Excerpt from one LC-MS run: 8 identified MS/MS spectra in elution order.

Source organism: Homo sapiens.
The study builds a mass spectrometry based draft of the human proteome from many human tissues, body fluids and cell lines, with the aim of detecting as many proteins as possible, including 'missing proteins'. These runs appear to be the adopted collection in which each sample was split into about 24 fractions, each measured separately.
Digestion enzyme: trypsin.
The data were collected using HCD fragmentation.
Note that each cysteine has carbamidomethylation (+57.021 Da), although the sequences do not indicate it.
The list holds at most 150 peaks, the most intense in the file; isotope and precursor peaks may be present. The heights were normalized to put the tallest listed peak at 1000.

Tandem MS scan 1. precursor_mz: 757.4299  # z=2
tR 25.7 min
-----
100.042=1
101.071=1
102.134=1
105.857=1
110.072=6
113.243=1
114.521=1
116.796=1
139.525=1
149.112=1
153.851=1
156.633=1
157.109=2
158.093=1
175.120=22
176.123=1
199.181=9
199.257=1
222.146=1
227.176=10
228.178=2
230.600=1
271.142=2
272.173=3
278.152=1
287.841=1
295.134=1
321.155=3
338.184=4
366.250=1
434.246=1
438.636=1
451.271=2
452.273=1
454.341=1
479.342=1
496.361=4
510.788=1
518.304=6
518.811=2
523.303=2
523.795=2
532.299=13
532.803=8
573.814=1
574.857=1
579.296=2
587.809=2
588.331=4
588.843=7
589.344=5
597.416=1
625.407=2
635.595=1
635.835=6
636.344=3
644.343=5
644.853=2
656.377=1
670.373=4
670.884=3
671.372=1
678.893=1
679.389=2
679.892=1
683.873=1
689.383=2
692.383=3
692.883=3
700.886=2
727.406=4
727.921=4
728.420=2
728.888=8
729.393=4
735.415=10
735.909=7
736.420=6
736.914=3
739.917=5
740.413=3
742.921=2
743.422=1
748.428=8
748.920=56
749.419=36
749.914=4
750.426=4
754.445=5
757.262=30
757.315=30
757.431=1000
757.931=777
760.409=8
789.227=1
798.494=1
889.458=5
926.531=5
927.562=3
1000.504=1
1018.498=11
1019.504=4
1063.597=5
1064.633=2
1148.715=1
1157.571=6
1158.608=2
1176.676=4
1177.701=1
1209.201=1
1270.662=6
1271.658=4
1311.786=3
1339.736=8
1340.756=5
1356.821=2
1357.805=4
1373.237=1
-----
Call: LLLREEATHIYR [0.99]
Species: Homo sapiens; Precursor neutral mass: 1512.845 Da; Stretches of unproven order: none
Explained peaks:
110.072 Imm-H
157.109 y1-H2O
158.093 y1-NH3
175.120 y1
176.123 y1 iso1
199.181 a2
227.176 b2
228.178 b2 iso1
321.155 y2-NH3
338.184 y2
434.246 y3-NH3
451.271 y3
452.273 y3 iso1
479.342 b4-NH3
496.361 b4
523.303 b9-H2O++
523.795 b9-NH3++
532.299 b9++
532.803 b9++ iso1
579.296 y9-NH3++
587.809 y9++
588.331 y4
588.843 b10++
589.344 b10++ iso1
625.407 b5
635.835 y10-NH3++
644.343 y10++
670.373 b11++
689.383 y5
692.383 y11-NH3++
692.883 y11-NH3++ iso1
700.886 y11++
748.428 prec-H2O++
748.920 prec-NH3++
749.419 prec-NH3++ iso1
754.445 b6
757.431 prec++
757.931 prec++ iso1
760.409 y6
889.458 y7
926.531 b8
1000.504 y8-H2O
1018.498 y8
1019.504 y8 iso1
1063.597 b9
1157.571 y9-NH3
1176.676 b10
1270.662 y10-NH3
1271.658 y10-NH3 iso1
1339.736 b11

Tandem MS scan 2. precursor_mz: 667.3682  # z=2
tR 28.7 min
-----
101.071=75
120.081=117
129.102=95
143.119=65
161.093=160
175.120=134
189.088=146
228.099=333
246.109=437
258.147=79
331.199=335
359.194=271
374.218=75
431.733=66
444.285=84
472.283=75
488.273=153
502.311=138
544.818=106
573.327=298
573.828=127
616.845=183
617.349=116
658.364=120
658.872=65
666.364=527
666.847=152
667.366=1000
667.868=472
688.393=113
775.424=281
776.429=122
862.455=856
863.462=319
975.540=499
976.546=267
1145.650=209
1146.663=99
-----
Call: TSGLLSSWKQAR [0.99]
Species: Homo sapiens; Precursor neutral mass: 1332.722 Da; Stretches of unproven order: Q10-A11
Explained peaks:
101.071 Imm-Q
161.093 a2
175.120 y1
189.088 b2
228.099 b3-H2O
246.109 b3
258.147 int SGL
331.199 a4
359.194 b4
374.218 y3
431.733 y7++
444.285 a5
472.283 b5
488.273 y8++
502.311 y4
544.818 y9++
573.327 y10++
573.828 y10++ iso1
616.845 y11++
617.349 y11++ iso1
658.364 prec-H2O++
667.366 prec++
667.868 prec++ iso1
688.393 y5
775.424 y6
776.429 y6 iso1
862.455 y7
863.462 y7 iso1
975.540 y8
976.546 y8 iso1
1145.650 y10
1146.663 y10 iso1

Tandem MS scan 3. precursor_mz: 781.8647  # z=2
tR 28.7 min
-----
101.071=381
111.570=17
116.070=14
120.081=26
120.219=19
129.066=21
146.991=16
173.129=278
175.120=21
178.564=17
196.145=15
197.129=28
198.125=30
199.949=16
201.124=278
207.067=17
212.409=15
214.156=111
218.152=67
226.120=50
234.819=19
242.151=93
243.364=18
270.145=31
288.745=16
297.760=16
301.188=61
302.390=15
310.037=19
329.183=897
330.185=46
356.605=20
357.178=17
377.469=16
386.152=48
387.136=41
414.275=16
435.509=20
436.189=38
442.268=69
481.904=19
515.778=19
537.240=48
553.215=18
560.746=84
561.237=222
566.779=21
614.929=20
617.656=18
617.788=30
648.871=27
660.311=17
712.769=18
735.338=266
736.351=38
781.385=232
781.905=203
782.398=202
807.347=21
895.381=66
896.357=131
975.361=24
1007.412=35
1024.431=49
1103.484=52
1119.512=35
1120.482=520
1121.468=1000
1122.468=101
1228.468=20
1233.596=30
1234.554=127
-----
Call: SLQIPQ[Deamidated]CPTTCEK [0.99]
Species: Homo sapiens; Precursor neutral mass: 1561.715 Da; Stretches of unproven order: S1-L2, P5-C7, P8-T9, C11-K13
Explained peaks:
101.071 Imm-Q
173.129 a2
201.124 b2
214.156 int LQ-CO
242.151 int LQ
301.188 a3
329.183 b3
330.185 b3 iso1
387.136 int PQ[Deamidated]C
414.275 a4
436.189 y3
442.268 b4
537.240 y4
561.237 y9++
735.338 y6
1121.468 y9
1122.468 y9 iso1
1234.554 y10

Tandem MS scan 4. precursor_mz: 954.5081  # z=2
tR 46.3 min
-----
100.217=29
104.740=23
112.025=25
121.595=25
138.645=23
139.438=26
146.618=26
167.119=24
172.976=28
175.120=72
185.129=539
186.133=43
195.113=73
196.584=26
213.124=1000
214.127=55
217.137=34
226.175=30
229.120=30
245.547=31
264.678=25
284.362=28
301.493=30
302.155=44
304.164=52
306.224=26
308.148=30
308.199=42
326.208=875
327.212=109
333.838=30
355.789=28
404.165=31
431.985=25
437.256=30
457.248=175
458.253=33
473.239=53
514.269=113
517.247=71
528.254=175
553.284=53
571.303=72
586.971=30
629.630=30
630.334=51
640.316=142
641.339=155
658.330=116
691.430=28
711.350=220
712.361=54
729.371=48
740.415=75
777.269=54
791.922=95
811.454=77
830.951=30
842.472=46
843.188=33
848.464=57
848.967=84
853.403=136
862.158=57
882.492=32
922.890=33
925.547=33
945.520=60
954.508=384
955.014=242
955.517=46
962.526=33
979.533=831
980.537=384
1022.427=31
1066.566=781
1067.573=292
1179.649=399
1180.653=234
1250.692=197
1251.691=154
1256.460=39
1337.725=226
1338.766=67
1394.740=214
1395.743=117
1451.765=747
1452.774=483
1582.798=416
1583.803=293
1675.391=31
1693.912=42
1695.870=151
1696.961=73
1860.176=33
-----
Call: [Acetyl]-AVLMGGSALSPAAVISHER [0.99]
Species: Homo sapiens; Precursor neutral mass: 1907.002 Da; Stretches of unproven order: A1-V2, S16-H17
Explained peaks:
175.120 y1
185.129 a2
186.133 a2 iso1
195.113 b2-H2O
213.124 b2
214.127 b2 iso1
302.155 int LMG
304.164 y2
308.199 b3-H2O
326.208 b3
327.212 b3 iso1
457.248 b4
458.253 b4 iso1
514.269 b5
528.254 y4
553.284 b6-H2O
571.303 b6
630.334 a7
640.316 b7-H2O
641.339 y5
658.330 b7
711.350 b8-H2O
729.371 b8
740.415 y6
811.454 y7
882.492 y8
954.508 prec++
955.014 prec++ iso1
955.517 prec++ iso2
979.533 y9
980.537 y9 iso1
1066.566 y10
1067.573 y10 iso1
1179.649 y11
1180.653 y11 iso1
1250.692 y12
1251.691 y12 iso1
1337.725 y13
1394.740 y14
1395.743 y14 iso1
1451.765 y15
1452.774 y15 iso1
1582.798 y16
1583.803 y16 iso1
1695.870 y17

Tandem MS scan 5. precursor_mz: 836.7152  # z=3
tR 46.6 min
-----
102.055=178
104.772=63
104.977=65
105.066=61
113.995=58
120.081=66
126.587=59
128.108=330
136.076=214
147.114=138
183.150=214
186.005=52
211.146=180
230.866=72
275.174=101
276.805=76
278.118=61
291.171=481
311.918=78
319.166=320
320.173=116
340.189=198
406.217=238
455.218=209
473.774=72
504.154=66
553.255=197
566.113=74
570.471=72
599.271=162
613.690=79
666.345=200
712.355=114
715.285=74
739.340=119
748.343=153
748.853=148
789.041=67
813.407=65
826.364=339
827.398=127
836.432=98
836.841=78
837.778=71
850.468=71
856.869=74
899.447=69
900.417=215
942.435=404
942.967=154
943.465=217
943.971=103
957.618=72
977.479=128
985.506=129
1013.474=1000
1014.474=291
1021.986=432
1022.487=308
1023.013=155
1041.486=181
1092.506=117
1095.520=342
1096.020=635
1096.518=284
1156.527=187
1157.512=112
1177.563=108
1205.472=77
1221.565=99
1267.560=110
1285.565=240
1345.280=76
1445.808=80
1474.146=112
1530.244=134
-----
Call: LPWWETEAPLEDSQCLM[Oxidation]MQK [0.95]
Species: Homo sapiens; Precursor neutral mass: 2507.124 Da; Stretches of unproven order: L1-P2, W3-E5, P9-Q14
Explained peaks:
102.055 Imm-E
147.114 y1
183.150 a2
211.146 b2
275.174 y2
340.189 int PLE
406.217 y3
455.218 int PLED
553.255 y4
666.345 y5
712.355 b5
739.340 y12-H2O++
748.343 y12++
813.407 b6
826.364 y6
942.435 b7
1013.474 b8
1014.474 b8 iso1
1092.506 b9-H2O

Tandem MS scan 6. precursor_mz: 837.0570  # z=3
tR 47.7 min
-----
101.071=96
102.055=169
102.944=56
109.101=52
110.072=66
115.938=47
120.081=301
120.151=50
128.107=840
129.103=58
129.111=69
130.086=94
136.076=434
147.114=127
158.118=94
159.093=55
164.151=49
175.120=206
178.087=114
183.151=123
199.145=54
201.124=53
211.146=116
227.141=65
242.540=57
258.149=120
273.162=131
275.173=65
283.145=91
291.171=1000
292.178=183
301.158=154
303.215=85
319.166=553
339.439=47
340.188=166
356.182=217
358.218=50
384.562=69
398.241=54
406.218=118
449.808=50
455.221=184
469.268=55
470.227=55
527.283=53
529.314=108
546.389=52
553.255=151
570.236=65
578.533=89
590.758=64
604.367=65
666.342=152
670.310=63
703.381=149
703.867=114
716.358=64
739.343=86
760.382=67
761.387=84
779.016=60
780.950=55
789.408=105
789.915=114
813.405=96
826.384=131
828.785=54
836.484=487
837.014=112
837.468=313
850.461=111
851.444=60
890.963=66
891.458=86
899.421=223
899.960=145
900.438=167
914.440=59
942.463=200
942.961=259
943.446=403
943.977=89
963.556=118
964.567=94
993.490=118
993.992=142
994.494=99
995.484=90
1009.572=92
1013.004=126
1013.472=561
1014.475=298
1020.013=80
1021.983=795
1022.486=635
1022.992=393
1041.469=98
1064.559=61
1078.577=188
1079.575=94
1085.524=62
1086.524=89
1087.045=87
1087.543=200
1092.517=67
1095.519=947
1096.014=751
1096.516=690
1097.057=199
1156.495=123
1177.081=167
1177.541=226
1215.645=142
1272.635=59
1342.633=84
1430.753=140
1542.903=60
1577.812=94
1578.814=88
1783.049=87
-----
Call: [Carbamyl]-LYFGTSGYFSQHDLFSSPEKR [0.90]; LPWWETEAPLEDSQCLM[Oxidation]MQK with an M+1 precursor [0.05]
Species: Homo sapiens; Precursor neutral mass: 2508.149 Da; Stretches of unproven order: L1-Y2, G7-Y8, F9-H12, D13-L14, P18-E19
Explained peaks (top candidate):
101.071 Imm-Q
102.055 Imm-E
110.072 Imm-H
120.081 Imm-F
129.103 a1
136.076 Imm-Y
175.120 y1
303.215 y2
529.314 y4
703.381 y6
789.408 y13++
789.915 y13++ iso1
850.461 y7
899.421 y15++
942.961 y16++
993.490 y17++
993.992 y17++ iso1
994.494 y17++ iso2
1013.472 y18-NH3++
1021.983 y18++
1022.486 y18++ iso1
1022.992 y18++ iso2
1078.577 y9
1079.575 y9 iso1
1086.524 y19-H2O++
1095.519 y19++
1096.014 y19++ iso1
1096.516 y19++ iso2
1577.812 y13
1578.814 y13 iso1

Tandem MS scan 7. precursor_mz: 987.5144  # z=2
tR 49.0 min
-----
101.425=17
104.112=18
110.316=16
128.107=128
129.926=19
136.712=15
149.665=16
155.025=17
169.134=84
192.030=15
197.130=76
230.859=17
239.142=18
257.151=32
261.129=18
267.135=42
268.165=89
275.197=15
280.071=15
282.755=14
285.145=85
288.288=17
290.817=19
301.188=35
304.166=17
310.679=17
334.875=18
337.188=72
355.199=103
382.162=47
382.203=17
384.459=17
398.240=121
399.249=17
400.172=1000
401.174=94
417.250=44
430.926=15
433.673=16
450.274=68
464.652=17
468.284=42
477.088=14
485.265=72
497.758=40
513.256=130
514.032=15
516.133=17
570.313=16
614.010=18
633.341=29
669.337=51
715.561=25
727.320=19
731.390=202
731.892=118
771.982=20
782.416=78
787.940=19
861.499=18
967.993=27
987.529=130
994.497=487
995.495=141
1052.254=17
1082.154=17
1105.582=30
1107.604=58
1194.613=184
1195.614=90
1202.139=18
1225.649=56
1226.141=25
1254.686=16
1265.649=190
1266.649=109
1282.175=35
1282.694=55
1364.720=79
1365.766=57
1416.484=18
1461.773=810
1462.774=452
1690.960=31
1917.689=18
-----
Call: [Acetyl]-LEDIPVASLPDLHDIER [0.99]
Species: Homo sapiens; Precursor neutral mass: 1973.014 Da; Stretches of unproven order: L1-E2, S8-L9, P10-D11, H13-D14, E16-R17
Explained peaks:
128.107 a1
169.134 int PV-CO
197.130 int PV
257.151 a2
267.135 b2-H2O
268.165 int PVA
285.145 b2
304.166 y2
355.199 int PVAS
382.162 b3-H2O
400.172 b3
401.174 b3 iso1
417.250 y3
468.284 int PVASL
485.265 a4
497.758 y8++
513.256 b4
669.337 y5
731.390 y13++
731.892 y13++ iso1
782.416 y6
787.940 y14++
994.497 y8
995.495 y8 iso1
1194.613 y10
1195.614 y10 iso1
1265.649 y11
1266.649 y11 iso1
1364.720 y12
1461.773 y13
1462.774 y13 iso1

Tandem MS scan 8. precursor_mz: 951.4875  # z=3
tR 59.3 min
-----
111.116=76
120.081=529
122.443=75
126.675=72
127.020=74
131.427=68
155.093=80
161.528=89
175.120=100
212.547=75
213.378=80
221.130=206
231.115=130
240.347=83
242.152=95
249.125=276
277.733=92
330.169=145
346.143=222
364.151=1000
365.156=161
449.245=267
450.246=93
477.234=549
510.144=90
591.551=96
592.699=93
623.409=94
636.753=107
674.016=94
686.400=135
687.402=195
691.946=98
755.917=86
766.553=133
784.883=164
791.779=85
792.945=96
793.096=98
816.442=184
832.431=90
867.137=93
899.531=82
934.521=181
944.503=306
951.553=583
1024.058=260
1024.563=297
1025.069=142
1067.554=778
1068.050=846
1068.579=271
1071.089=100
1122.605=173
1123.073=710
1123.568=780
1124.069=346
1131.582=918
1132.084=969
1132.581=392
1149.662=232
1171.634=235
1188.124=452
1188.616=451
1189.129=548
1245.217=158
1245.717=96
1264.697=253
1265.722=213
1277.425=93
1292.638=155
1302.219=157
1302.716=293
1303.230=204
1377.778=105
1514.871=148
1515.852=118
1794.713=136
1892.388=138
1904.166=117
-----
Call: FTDLIQSGSFQLHLDSKTFPAETIR with an M+1 precursor [0.90]
Species: Homo sapiens; Precursor neutral mass: 2851.441 Da (M+1 peak); Stretches of unproven order: F1-T2, S7-I24
Explained peaks:
120.081 Imm-F
175.120 y1
221.130 a2
231.115 b2-H2O
242.152 int IQ
249.125 b2
330.169 int TDL
346.143 b3-H2O
364.151 b3
365.156 b3 iso1
477.234 b4
1067.554 y19++
1068.050 y19++ iso1
1123.073 b20-H2O++
1123.568 b20-H2O++ iso1
1124.069 b20-H2O++ iso2
1131.582 y20++
1132.084 y20++ iso1
1132.581 y20++ iso2
1188.124 y21++
1188.616 y21++ iso1